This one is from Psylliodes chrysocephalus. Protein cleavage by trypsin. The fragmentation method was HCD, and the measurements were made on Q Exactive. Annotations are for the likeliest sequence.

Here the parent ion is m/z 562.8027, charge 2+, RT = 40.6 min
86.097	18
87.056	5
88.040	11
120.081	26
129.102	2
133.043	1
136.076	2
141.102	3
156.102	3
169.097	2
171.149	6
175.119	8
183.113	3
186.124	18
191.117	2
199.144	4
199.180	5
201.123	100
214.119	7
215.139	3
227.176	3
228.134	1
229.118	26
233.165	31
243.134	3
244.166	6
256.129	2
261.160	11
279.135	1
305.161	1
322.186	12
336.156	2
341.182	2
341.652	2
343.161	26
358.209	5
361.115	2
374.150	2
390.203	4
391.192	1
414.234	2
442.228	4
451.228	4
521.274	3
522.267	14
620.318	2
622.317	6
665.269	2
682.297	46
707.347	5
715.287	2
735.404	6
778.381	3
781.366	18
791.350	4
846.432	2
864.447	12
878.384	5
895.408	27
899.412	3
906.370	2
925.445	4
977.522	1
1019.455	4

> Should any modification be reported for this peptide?
No reportable modification.

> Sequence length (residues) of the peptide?
The peptide has 9 residues.

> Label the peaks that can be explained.
233.165: a2, 120.081: imm F, 86.097: imm L/I, 864.447: y7, 261.160: b2, 735.404: y6, 622.317: y5, 244.166: y2, 87.056: imm N, 358.209: y3, 390.203: b3, 521.274: y4, 136.076: imm Y, 129.102: y1-H2O, 846.432: y7-H2O, 341.182: y3-NH3, 977.522: y8

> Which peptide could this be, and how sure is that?
FLEITYNPK [very strong, 99%]
Likely interfering peptide: DINVC[+57.0215]AEFR, charge 2, m/z 562.26; its peaks: 175.119: y1, 229.118: b2, 322.186: y2, 343.161: b3, 442.228: b4, 451.228: y3, 522.267: y4, 682.297: y5, 781.366: y6, 895.408: y7